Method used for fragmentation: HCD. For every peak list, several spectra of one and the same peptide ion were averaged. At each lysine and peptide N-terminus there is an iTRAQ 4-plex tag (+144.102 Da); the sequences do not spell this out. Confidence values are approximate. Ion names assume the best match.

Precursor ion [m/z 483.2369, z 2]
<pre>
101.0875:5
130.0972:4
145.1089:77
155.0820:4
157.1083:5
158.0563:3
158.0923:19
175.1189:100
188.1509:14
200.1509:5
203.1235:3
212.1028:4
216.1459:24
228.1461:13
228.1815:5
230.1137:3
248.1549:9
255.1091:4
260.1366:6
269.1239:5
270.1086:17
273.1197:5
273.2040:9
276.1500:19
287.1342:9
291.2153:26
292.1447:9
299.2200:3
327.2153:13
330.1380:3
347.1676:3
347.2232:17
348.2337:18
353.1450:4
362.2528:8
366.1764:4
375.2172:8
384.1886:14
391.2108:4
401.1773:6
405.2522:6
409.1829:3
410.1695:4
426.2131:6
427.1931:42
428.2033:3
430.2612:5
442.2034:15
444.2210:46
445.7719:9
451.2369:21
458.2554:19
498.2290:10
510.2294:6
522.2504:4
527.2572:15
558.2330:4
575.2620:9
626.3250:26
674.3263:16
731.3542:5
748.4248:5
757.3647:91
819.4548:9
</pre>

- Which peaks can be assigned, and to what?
  * 175.1189 = y1
* 347.1676 = y3
* 444.2210 = y4
* 575.2620 = y5
* 674.3263 = y6
* 292.1447 = b1
* 391.2108 = b2
* 522.2504 = b3
* 157.1083 = y1-H2O
* 158.0923 = y1-NH3
* 273.1197 = y2-NH3
* 330.1380 = y3-NH3
* 426.2131 = y4-H2O
* 427.1931 = y4-NH3
* 558.2330 = y5-NH3
* 327.2153 = b2-CH4SO
* 458.2554 = b3-CH4SO
* 451.2369 = precursor-CH4SO^2
* 270.1086 = internal PGD
* 145.1089 = whole tag
* 428.2033 = y4-NH3 isotope

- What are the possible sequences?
  M(ox)VMPGDR (prob. 0.99)

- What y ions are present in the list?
  y1, y3, y4, y5 and y6.

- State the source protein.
  Elongation factor Tu, chloroplastic (TUFA, P17745), residues 432 to 438.